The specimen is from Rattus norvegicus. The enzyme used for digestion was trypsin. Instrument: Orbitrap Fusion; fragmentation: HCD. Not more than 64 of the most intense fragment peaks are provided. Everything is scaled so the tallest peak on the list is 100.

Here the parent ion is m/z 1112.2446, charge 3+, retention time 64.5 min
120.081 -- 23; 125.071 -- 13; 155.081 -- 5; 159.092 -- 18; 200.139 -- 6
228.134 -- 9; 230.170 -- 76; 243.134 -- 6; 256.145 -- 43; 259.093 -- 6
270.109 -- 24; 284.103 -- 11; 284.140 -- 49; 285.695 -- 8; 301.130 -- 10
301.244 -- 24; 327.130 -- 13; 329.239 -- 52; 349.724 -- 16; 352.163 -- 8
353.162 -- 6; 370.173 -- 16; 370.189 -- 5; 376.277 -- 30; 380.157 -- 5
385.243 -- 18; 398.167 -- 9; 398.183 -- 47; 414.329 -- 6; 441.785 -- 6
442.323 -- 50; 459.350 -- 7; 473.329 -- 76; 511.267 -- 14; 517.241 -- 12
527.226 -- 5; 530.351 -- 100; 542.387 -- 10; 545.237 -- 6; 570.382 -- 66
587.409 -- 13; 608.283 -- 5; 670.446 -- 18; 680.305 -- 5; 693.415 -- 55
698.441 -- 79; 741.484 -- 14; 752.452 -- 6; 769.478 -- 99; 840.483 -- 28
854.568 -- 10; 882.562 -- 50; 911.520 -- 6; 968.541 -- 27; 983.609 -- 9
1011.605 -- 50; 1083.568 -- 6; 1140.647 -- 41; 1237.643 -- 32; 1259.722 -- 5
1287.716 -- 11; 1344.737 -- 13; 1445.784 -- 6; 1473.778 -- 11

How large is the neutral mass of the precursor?
3333.712 Da, found by subtracting 1.00728 from the m/z and multiplying the difference by 3.

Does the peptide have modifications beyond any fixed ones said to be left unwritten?
Yes, the peptide carries a TMT 6/10/11-plex tag on the N-terminus and a TMT 6/10/11-plex tag on K26.

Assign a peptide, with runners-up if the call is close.
[TMT6plex]-VLQQALEEFGEPWNLNPGDGAFYGPK[TMT6plex] (99%)

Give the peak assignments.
{"120.081": "imm. F", "155.081": "internal-PG", "159.092": "imm. W", "200.139": "internal-NL-CO", "228.134": "internal-NL", "230.170": "cleaved tag", "243.134": "internal-LE", "256.145": "internal-PW-CO", "259.093": "internal-EE", "270.109": "internal-PGD", "284.140": "internal-PW", "301.130": "internal-WN", "301.244": "a1", "327.130": "internal-PGDG", "329.239": "b1", "376.277": "y1", "398.167": "internal-PGDGA", "398.183": "internal-PWN", "414.329": "a2", "442.323": "b2", "473.329": "y2", "511.267": "internal-PWNL", "527.226": "internal-EPWN", "530.351": "y3", "542.387": "a3", "545.237": "internal-PGDGAF", "570.382": "b3", "670.446": "a4", "693.415": "y4", "698.441": "b4", "741.484": "a5", "752.452": "b5-NH3", "769.478": "b5", "840.483": "y5", "854.568": "a6", "882.562": "b6", "911.520": "y6", "968.541": "y7", "983.609": "a7", "1011.605": "b7", "1083.568": "y8", "1140.647": "b8", "1237.643": "y10", "1259.722": "a9", "1287.716": "b9", "1344.737": "b10", "1445.784": "a11", "1473.778": "b11"}